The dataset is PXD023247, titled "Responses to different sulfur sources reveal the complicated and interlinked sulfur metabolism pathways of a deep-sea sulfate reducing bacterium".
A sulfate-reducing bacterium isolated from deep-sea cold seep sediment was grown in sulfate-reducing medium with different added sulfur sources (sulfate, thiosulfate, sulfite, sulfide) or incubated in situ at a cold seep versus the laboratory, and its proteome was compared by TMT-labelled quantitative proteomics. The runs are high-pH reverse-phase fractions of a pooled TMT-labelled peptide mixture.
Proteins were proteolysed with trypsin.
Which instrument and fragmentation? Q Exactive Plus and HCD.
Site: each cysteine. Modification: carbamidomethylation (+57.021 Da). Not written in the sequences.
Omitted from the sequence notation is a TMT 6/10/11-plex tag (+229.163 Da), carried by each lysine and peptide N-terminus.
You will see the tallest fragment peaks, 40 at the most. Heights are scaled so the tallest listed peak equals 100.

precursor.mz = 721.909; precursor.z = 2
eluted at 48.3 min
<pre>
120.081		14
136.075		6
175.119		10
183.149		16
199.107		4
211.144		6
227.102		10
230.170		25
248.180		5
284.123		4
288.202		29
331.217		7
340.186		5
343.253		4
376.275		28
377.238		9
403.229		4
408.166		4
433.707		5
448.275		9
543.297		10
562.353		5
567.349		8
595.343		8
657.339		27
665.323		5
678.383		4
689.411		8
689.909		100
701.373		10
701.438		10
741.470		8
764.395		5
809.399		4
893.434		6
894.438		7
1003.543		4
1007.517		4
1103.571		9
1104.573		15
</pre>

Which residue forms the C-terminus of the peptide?
Lysine [K].

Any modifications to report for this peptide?
Yes. What should be reported: oxidation on M4.

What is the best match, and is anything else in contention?
FAFM(+15.99)PLDK (firm, 99%)

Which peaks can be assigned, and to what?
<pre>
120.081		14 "imm(F)"
136.075		6 "?"
175.119		10 "?"
183.149		16 "?"
199.107		4 "?"
211.144		6 "?"
227.102		10 "?"
230.170		25 "cleaved tag"
248.180		5 "?"
284.123		4 "?"
288.202		29 "?"
331.217		7 "?"
340.186		5 "?"
343.253		4 "?"
376.275		28 "y1"
377.238		9 "b1"
403.229		4 "?"
408.166		4 "?"
433.707		5 "?"
448.275		9 "b2"
543.297		10 "?"
562.353		5 "?"
567.349		8 "a3"
595.343		8 "b3"
657.339		27 "?"
665.323		5 "?"
678.383		4 "b4-CH4SO"
689.411		8 "?"
689.909		100 "prec-CH4SO^2"
701.373		10 "?"
701.438		10 "y4"
741.470		8 "?"
764.395		5 "?"
809.399		4 "?"
893.434		6 "?"
894.438		7 "?"
1003.543		4 "b7-CH4SO"
1007.517		4 "?"
1103.571		9 "?"
1104.573		15 "?"
</pre>

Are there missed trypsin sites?
No missed sites.